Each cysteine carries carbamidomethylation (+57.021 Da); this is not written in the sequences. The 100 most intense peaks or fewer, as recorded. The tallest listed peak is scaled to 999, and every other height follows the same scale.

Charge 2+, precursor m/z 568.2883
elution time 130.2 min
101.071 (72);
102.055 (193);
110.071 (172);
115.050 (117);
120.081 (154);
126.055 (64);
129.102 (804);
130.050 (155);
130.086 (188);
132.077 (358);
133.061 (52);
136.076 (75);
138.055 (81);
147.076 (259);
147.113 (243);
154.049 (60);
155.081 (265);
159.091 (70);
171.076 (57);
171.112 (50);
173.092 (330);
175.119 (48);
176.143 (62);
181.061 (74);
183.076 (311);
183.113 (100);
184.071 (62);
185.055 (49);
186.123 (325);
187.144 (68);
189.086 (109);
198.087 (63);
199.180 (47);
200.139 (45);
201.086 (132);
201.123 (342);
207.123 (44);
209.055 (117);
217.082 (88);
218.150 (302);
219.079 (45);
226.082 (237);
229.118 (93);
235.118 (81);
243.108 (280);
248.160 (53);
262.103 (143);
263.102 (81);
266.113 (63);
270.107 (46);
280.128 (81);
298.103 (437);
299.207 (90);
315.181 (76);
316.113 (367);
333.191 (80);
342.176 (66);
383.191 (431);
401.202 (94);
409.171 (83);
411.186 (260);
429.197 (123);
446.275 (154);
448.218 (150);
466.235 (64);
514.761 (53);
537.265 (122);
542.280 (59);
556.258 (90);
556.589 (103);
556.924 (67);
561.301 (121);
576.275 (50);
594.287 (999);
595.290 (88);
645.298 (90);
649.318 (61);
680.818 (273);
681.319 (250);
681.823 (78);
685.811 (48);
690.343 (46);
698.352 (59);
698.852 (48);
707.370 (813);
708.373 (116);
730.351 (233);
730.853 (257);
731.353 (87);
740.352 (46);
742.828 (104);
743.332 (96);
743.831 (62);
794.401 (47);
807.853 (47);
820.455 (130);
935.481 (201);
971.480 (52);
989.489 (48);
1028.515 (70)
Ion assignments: Q immonium = 101.071, a1 = 102.055, F immonium = 120.081, y1-NH3 = 130.050, y1 = 147.076, a2 = 173.092, b2-H2O = 183.076, b2 = 201.086, y2 = 262.103, b3-H2O = 298.103, internal LGK = 299.207, b3 = 316.113, internal GKF = 333.191, a4 = 401.202, y3 = 409.171, b4-H2O = 411.186, b4 = 429.197, internal LGKF = 446.275, internal GKFD = 448.218, y4 = 537.265, b5 = 542.280, y5-H2O = 576.275, y5 = 594.287, y5 M+1 = 595.290, y6-NH3 = 690.343, y6 = 707.370, y6 M+1 = 708.373, y7 = 820.455, y8 = 935.481, b9-H2O = 971.480, b9 = 989.489
Top hit: EADILGKFDQ
Confidence: 90%
Modifications: none
Elemental formula: C50H78N12O18
Matched intensity: 42%
Bonds covered: 8 of 9
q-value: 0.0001
Protein match: 10 kDa heat shock protein, mitochondrial (Bm13879, A0A5S6PAT7)
Position in protein: 102-111
Protein's organism: Brugia malayi
Measured neutral mass: 1134.562 Da

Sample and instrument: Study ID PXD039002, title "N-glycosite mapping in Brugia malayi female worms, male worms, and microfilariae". Sample species: Brugia malayi. Experimental condition: material: whole worms; time: adult male; treatment: PNGase F deglycosylation in 18O water; extract: total tryptic peptides (no enrichment). The protease here was trypsin. Instrument for these spectra: Q Exactive.